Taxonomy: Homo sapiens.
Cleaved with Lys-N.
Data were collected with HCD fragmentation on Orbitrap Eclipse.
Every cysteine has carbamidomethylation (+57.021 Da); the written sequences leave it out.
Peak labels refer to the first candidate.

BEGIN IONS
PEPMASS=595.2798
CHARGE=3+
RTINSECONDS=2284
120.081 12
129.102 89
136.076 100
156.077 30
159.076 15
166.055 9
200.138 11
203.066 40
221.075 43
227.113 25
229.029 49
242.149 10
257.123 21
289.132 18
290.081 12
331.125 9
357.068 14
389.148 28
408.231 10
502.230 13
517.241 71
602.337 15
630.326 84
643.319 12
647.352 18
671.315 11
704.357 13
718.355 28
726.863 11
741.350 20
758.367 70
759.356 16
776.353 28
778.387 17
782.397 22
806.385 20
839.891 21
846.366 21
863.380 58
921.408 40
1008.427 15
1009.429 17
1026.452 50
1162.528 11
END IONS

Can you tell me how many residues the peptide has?
The peptide is 15 residues long.

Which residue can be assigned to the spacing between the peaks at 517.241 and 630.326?
Peak-to-peak difference 113.085; matches leucine or isoleucine (L/I), residue mass 113.084.

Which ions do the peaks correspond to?
136.076 = Imm-Y | 630.326 = b5 | 517.241 = b4 | 863.380 = y8 | 1026.452 = y9 | 221.075 = y2 | 203.066 = y2-H2O | 776.353 = y7 | 718.355 = b12²⁺ | 389.148 = internal CEV | 782.397 = b13²⁺ | 839.891 = b14²⁺ | 846.366 = y8-NH3 | 741.350 = b6-NH3 | 289.132 = b2 | 1009.429 = y9-NH3 | 1008.427 = y9-H2O | 159.076 = internal SA | 502.230 = internal CEVL | 290.081 = internal CE | 242.149 = internal LQ | 331.125 = y3-H2O

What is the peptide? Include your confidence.
KCEVLQYSAREAQDS
Match confidence: 99%

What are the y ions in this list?
y2, y7, y8 and y9.

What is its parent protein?
NADH dehydrogenase [ubiquinone] 1 alpha subcomplex subunit 10, mitochondrial (NDUFA10, O95299), residues 252 to 266.

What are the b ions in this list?
b2, b4, b5, b12, b13 and b14.